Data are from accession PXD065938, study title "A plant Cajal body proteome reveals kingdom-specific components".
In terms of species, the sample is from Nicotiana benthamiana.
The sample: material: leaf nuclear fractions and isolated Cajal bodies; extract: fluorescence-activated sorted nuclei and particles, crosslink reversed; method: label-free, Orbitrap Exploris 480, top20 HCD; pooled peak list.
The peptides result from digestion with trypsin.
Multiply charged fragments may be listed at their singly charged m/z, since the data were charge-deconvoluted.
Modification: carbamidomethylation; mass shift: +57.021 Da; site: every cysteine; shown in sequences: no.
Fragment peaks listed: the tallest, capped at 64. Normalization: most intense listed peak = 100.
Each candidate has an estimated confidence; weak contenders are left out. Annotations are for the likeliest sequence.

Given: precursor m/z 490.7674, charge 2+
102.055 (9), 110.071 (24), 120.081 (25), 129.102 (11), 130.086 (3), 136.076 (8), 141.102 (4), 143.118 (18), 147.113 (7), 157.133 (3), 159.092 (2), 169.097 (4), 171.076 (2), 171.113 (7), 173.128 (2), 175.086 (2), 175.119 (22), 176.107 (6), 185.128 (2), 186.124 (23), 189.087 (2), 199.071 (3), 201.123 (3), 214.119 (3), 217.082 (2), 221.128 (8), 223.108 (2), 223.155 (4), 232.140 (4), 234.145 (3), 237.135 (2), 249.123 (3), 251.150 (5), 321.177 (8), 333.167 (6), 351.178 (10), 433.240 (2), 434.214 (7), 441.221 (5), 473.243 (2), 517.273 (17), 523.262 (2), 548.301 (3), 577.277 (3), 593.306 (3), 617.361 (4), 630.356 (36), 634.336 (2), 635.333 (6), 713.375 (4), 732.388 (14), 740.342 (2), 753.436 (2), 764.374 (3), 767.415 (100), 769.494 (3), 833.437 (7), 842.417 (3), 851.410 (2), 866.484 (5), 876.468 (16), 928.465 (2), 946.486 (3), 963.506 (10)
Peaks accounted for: y1 (175.119), y4 (517.273), y5 (630.356), y6 (767.415), y7 (866.484), b2 (214.119), b3 (351.178), b3-18 (333.167), a2 (186.124), internal HL-28 (223.155), internal VH (237.135), internal HL (251.150), Imm-H (110.071)
Top hit: NVHLNLDR
Match probability: 99%
Molecular formula: C41H69N15O13
Calculated monoisotopic mass: 979.5199 Da
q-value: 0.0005
Observed mass: 979.520 Da
Residues the ladder does not order: N5-D7